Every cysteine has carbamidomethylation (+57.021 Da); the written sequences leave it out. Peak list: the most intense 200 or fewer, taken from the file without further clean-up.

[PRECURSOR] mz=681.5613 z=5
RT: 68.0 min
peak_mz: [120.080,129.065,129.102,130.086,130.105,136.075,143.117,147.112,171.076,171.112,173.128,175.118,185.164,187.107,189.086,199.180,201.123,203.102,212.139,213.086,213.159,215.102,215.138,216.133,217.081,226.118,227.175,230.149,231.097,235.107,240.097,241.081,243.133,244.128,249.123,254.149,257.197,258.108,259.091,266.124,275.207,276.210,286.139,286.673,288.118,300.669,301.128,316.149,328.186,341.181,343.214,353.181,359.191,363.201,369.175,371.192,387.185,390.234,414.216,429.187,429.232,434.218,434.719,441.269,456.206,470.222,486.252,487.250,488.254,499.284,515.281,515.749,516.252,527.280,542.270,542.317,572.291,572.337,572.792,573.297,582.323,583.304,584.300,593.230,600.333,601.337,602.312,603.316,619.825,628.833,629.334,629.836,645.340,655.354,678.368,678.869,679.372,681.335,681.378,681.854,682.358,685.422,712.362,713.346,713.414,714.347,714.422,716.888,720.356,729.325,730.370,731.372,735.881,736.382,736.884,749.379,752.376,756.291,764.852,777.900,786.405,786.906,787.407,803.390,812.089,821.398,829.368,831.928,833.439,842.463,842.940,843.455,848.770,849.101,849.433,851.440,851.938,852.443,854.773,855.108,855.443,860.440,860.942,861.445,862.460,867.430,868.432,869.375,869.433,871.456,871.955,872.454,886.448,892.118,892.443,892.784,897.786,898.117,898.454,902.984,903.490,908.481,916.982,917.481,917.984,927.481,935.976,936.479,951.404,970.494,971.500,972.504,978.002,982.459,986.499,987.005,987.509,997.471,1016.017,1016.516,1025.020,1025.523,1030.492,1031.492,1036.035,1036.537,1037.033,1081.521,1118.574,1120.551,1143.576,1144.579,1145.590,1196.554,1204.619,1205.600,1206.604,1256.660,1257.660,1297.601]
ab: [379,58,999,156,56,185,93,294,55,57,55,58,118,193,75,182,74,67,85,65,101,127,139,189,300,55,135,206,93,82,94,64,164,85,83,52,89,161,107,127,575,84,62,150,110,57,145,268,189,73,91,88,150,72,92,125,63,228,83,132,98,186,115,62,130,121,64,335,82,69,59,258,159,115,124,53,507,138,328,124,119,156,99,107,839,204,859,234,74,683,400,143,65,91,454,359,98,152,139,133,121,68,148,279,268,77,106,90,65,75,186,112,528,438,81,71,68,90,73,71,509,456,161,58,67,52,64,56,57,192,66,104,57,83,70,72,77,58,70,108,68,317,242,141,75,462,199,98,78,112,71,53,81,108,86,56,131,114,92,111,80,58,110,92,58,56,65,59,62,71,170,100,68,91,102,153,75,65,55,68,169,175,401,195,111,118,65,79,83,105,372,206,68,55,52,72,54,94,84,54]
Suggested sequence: TKEQILEEFSKVTEGLTDVILYHQPDDKK
P(correct): 99%
Other candidates: -
Modifications: none; Formula: C152H243N37O51; Monoisotopic mass: 3402.7559 Da; Error: +4.2 ppm; Source protein: Heterogeneous nuclear ribonucleoprotein Q (SYNCRIP, O60506); Protein positions: 255-283; Taxon: Homo sapiens; Residues the ladder does not order: T1-K2, P25-D26
Peak labels: immonium F 120.080; y1-H2O 129.102; y1-NH3 130.086; y1-H2O 13C 130.105; immonium Y 136.075; int. GL-CO 143.117; y1 147.112; int. GL 171.112; int. VT-CO 173.128; int. VI-CO 185.164; y3-NH3^2 187.107; int. TD-CO 189.086; int. IL-CO 199.180; int. VT 201.123; int. TE-CO 203.102; b2-H2O 212.139; int. PD 213.086; int. VI 213.159; int. DV 215.102; int. LT 215.138; int. SK 216.133; int. TD 217.081; int. QP 226.118; int. IL 227.175; b2 230.149; int. TE 231.097; int. FS 235.107; int. EQ-H2O 240.097; int. EE-H2O 241.081; int. LE 243.133; b4^2 244.128; y2-H2O 257.197; int. EQ 258.108; int. EE 259.091; int. HQ 266.124; y2 275.207; y2 13C 276.210; int. TEG 288.118; b5^2 300.669; int. YH 301.128; int. TDV 316.149; int. DVI 328.186; b3-H2O 341.181; int. EQI-H2O 353.181; b3 359.191; int. FSK 363.201; int. EQI 371.192; int. VTEG 387.185; y3 390.234; int. LYH 414.216; int. YHQ 429.187; int. LTDV 429.232; y7^2 434.218; y7^2 13C 434.719; int. DVIL 441.269; int. PDDK 456.206; b4-NH3 470.222; b8^2 486.252; b4 487.250; b4 13C 488.254; int. KEQI 499.284; y8^2 515.749; y8^2 13C 516.252; int. LYHQ 542.270; y9^2 572.291; a5 572.337; y9^2 13C 572.792; y9^2 13C2 573.297; b5-H2O 582.323; b5-NH3 583.304; y5-H2O 584.300; b5 600.333; b5 13C 601.337; y5 602.312; y5 13C 603.316; y10-H2O^2 619.825; y10^2 628.833; y10^2 13C 629.334; y10^2 13C2 629.836; b17^3 645.340; y11^2 678.368; y11^2 13C 678.869; y11^2 13C2 679.372; a6 685.422; y6-H2O 712.362; y6-NH3 713.346; b6 713.414; y6-NH3 13C 714.347; b6 13C 714.422; b12^2 716.888; y6 730.370; y6 13C 731.372; y12^2 735.881; y12^2 13C 736.382; y12^2 13C2 736.884; y13^2 786.405; y13^2 13C 786.906; y13^2 13C2 787.407; b14^2 831.928; b7 842.463; y14^2 842.940; b15-H2O^2 851.440; b15-H2O^2 13C 851.938; b15-H2O^2 13C2 852.443; y22^3 854.773; y22^3 13C 855.108; y22^3 13C2 855.443; b15^2 860.440; b15^2 13C 860.942; b15^2 13C2 861.445; y15-H2O^2 862.460; y7 867.430; y7 13C 868.432; y7 13C2 869.433; y15^2 871.456; y15^2 13C 871.955; y15^2 13C2 872.454; y23^3 897.786; y23^3 13C 898.117; y23^3 13C2 898.454; b16^2 916.982; b16^2 13C 917.481; b16^2 13C2 917.984; y16^2 935.976; y16^2 13C 936.479; b8 971.500; b8 13C 972.504; y17^2 986.499; y17^2 13C 987.005; y17^2 13C2 987.509; b18-H2O^2 1016.017; b18-H2O^2 13C 1016.516; b18^2 1025.020; b18^2 13C 1025.523; y8 1030.492; y8 13C 1031.492; y18^2 1036.035; y18^2 13C 1036.537; y18^2 13C2 1037.033; b9 1118.574; y9 1143.576; y9 13C 1144.579; y9 13C2 1145.590; b10 1205.600; b10 13C 1206.604; y10 1256.660; y10 13C 1257.660

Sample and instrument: The analysed material came from Homo sapiens. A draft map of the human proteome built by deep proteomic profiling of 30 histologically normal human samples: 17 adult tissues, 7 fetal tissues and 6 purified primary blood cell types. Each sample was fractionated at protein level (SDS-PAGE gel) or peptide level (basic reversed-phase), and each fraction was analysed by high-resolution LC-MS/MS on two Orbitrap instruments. Experimental condition: clinical group: histologically normal; time: fetal; material: heart; extract: basic reversed-phase peptide fractionation; method: basic reversed-phase fractionation, LTQ Orbitrap Elite; fraction: 17. The sample was digested using trypsin. Fragmentation by HCD.